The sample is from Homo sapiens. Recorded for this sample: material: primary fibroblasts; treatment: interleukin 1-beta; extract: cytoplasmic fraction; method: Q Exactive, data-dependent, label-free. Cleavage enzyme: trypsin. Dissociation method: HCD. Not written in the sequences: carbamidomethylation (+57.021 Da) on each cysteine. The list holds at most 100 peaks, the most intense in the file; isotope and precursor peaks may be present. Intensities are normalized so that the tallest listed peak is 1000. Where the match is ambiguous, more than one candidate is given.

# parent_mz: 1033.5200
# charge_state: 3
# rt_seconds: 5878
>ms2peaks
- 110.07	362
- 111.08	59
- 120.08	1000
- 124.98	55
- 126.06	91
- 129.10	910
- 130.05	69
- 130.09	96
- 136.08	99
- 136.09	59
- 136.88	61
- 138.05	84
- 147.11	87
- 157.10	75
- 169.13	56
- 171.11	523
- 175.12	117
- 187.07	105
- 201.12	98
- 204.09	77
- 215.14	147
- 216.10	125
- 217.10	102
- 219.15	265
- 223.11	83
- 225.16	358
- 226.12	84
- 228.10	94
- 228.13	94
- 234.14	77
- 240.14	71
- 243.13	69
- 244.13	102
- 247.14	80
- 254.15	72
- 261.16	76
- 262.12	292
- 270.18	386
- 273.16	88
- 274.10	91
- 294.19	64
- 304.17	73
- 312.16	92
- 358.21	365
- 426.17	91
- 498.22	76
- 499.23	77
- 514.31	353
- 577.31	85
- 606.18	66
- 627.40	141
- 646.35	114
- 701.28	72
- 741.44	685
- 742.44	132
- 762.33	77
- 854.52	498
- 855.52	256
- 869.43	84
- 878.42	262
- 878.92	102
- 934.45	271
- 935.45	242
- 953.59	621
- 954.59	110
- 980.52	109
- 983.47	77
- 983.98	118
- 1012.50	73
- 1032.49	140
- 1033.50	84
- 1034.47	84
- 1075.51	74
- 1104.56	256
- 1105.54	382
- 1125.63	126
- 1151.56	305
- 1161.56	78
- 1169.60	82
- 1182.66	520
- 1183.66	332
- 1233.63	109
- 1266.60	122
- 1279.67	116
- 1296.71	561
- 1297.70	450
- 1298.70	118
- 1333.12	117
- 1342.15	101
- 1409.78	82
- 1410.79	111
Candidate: IGVFNTSGGSHSGQNSGTLNGGDVINLRPNK picked at isotope +1
How sure: 90%
Other candidates: none in contention
Modifications: none; Bond coverage: 14 of 30; From protein: Ras-related protein Rab-23 (RAB23, Q9ULC3); Residues: 191-221; Species: Homo sapiens
Explained peaks: 147.11 = y1, 261.16 = y2, 358.21 = y3, 514.31 = y4, 627.40 = y5, 741.44 = y6, 854.52 = y7, 953.59 = y8, 1125.63 = y10, 1182.66 = y11, 1296.71 = y12, 1409.78 = y13, 171.11 = b2, 270.18 = b3, 129.10 = y1-H2O, 130.09 = y1-NH3, 244.13 = y2-NH3, 1279.67 = y12-NH3, 1012.50 = y20-NH3++, 157.10 = int(GV), 215.14 = int(TL), 216.10 = int(NT), 219.15 = int(VF-CO), 228.13 = int(LN), 247.14 = int(VF), 262.12 = int(FN), 304.17 = int(GVF), 110.07 = Imm-H, 120.08 = Imm-F, 111.08 = Imm-H 13C, 742.44 = y6 13C, 855.52 = y7 13C, 954.59 = y8 13C, 1183.66 = y11 13C, 1297.70 = y12 13C, 1298.70 = y12 13C2, 1410.79 = y13 13C